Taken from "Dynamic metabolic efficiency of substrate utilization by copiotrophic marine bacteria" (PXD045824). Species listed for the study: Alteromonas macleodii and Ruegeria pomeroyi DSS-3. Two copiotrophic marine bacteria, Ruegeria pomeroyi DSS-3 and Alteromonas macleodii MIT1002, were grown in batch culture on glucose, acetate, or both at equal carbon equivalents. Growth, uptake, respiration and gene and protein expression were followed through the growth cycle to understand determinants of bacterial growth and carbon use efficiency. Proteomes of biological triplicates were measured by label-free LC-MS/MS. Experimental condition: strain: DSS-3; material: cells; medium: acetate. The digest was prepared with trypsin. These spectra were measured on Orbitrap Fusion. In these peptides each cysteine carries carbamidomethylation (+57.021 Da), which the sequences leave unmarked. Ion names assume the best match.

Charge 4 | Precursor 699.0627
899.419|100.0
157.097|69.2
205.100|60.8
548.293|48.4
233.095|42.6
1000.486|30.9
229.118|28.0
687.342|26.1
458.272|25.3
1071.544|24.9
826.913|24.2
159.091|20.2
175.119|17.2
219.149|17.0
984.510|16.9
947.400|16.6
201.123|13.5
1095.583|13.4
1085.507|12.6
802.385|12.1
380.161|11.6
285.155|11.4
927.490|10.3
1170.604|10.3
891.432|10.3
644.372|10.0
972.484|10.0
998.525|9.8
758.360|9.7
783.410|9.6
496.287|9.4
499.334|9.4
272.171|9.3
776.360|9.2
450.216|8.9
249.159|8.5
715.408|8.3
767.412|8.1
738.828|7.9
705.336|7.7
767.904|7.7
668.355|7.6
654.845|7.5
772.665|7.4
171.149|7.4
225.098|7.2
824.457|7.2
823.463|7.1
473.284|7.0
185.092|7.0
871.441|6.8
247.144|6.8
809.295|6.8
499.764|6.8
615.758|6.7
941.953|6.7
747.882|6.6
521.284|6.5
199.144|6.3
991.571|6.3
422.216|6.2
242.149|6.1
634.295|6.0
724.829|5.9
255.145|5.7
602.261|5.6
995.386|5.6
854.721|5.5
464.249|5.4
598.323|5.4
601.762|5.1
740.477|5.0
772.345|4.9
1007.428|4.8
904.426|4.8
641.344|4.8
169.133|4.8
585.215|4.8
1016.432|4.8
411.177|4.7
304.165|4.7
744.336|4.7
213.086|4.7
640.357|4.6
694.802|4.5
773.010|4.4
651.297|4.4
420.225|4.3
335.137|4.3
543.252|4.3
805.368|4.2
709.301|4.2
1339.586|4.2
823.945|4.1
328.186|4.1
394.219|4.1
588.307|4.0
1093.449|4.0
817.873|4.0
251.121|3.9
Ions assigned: 175.119 -> y1; 272.171 -> y2; 458.272 -> y4; 687.342 -> y7; 899.419 -> y9; 450.216 -> y9++; 1085.507 -> y10; 543.252 -> y10++; 947.400 -> y18++; 772.345 -> y22+++; 805.368 -> y23+++; 233.095 -> b2; 380.161 -> b3; 255.145 -> y2-NH3; 1007.428 -> y19-NH3++; 205.100 -> a2; 694.802 -> parent-NH3++++; 285.155 -> internal GVQ; 304.165 -> internal FVG; 411.177 -> internal SHW; 422.216 -> internal GVQH; 585.215 -> internal PGEEGD; 159.091 -> imm. W
Match: TMFVGVQHPGEEGDSHWPDGGDSVPR
Conf.: highly likely
Formula: C120H173N35O41S; Calculated mass: 2792.2249 Da; Mass error: -1.1 ppm; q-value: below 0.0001; Protein match: Twin-arginine translocation pathway signal sequence domain protein (SPO1860, Q5LSA8); Residues: 587-612; Protein's organism: Ruegeria pomeroyi